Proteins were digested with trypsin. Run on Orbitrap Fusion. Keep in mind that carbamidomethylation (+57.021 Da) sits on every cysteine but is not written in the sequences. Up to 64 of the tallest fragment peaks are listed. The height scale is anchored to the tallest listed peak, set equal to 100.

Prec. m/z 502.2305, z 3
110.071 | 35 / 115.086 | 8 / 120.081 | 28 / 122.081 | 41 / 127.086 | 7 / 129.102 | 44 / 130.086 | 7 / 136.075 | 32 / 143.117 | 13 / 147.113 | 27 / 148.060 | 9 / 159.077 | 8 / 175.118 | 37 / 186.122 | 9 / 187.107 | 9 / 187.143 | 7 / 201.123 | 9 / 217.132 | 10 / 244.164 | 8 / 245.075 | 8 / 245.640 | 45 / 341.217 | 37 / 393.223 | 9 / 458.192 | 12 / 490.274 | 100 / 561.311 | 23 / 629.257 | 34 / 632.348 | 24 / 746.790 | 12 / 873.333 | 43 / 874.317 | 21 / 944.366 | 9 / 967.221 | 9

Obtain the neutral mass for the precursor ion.
The neutral mass is 1503.670 Da, from (m/z − 1.00728) × 3.

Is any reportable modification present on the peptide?
The answer is no.

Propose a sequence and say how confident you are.
RGEDGNEDAAPFAR
Confidence in the match: 0.99
Other possibilities: none in contention

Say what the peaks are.
175.118 → y(1)
393.223 → y(3)
490.274 → y(4)
245.640 → y(4)²⁺
561.311 → y(5)
632.348 → y(6)
458.192 → b(4)
629.257 → b(6)
873.333 → b(8)
944.366 → b(9)
245.075 → internal ED
120.081 → imm. F

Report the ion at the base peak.
m/z: 490.274 | Ion: y(4) | Description: the last 4 residues (PFAR), charge 1+

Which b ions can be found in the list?
b4, b6, b8 and b9.

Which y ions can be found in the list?
y1, y3, y4, y5 and y6.

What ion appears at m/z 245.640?
The ion at m/z 245.640 is y(4)²⁺, corresponding to the last 4 residues (PFAR), charge 2+.